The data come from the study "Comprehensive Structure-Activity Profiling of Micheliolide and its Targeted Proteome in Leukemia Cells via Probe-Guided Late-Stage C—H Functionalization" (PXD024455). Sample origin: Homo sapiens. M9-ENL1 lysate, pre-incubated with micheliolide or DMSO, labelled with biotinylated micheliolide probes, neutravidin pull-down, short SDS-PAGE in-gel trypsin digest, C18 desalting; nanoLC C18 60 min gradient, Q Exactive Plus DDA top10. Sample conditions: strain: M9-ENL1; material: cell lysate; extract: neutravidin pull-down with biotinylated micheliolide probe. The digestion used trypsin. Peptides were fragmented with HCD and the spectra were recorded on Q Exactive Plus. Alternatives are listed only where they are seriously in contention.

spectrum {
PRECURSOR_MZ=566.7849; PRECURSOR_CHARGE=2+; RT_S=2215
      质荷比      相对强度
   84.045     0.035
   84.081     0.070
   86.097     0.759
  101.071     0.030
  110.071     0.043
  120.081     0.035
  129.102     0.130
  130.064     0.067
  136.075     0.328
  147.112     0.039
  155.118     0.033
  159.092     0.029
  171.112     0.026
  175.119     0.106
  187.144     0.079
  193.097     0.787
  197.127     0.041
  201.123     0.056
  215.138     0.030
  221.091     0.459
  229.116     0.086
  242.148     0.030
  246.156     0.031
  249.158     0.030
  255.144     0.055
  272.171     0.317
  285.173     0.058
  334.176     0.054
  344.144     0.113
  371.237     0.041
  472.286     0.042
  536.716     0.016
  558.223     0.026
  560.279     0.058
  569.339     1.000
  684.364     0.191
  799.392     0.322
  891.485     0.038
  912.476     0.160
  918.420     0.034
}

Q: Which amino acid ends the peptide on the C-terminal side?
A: Residue: arginine (R).

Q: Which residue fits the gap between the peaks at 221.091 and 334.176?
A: The match is leucine or isoleucine (L/I): gap 113.085, residue mass 113.084.

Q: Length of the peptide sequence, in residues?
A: Length: 10 residues.

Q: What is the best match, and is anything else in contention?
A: GYLDDPTVPR, near certain, 99%

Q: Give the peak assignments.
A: imm(L/I) (86.097); imm(Y) (136.075); y(1) (175.119); a(2) (193.097); internal-VP (197.127); internal-TV (201.123); b(2) (221.091); internal-LD (229.116); y(2)-17 (255.144); y(2) (272.171); y(5)(2+) (285.173); b(3) (334.176); internal-LDD (344.144); y(3) (371.237); y(4) (472.286); y(5) (569.339); y(6) (684.364); y(7) (799.392); y(8) (912.476)

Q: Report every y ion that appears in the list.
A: y1, y2, y3, y4, y5, y6, y7 and y8.

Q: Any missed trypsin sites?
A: It has none.

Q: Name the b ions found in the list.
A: b2 and b3.